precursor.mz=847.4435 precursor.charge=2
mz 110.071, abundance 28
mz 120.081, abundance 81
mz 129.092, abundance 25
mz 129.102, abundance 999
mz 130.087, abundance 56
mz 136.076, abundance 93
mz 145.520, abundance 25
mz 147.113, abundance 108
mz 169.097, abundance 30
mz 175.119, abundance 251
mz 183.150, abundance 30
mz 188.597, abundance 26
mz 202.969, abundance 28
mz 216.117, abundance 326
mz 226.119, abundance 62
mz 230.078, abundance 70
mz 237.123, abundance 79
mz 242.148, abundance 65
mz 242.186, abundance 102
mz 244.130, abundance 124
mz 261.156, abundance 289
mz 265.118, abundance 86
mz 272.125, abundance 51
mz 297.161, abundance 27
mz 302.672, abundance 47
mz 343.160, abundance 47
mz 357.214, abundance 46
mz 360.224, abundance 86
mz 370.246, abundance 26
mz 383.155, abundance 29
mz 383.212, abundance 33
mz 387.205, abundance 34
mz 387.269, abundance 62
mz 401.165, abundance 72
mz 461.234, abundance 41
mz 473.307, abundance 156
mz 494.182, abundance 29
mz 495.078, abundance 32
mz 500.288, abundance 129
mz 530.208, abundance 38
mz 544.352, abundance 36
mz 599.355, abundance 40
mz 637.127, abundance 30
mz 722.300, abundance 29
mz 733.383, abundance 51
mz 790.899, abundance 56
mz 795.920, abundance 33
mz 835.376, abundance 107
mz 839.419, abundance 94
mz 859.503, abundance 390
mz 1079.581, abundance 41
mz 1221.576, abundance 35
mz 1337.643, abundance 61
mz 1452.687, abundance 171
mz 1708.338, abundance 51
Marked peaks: 147.113 (y1 +K) | 261.156 (y2 +N) | 360.224 (y3 +V) | 473.307 (y4 +L) | 859.503 (y8) | 1079.581 (y10 +GY) | 1452.687 (y13 +DEE) | 790.899 (y14^2 +K) | 242.186 (b2 +IK) | 357.214 (b3 +D) | 835.376 (b7) | 1221.576 (b11) | 129.102 (y1-H2O) | 130.087 (y1-NH3) | 244.130 (y2-NH3) | 500.288 (internal PAFAL) | 599.355 (internal PAFALV) | 120.081 (imm(F)) | 136.076 (imm(Y))
Assignment: IKDEEGYPAFALVNK (99%)
Mods: none; Elemental formula: C78H120N18O24; Matched intensity: 60%; Measured neutral mass: 1692.872 Da; Order not shown by the fragments: G6-Y7, P8-A11

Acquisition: In terms of species, the sample is from Brachypodium distachyon. Sample details: material: leaf; health: healthy; extract: co-immunoprecipitation eluate, in-gel trypsin digest. The digestion used trypsin. Instrument for these spectra: Q Exactive HF. Fragment peaks have been charge-reduced to 1+ wherever their charge could be determined.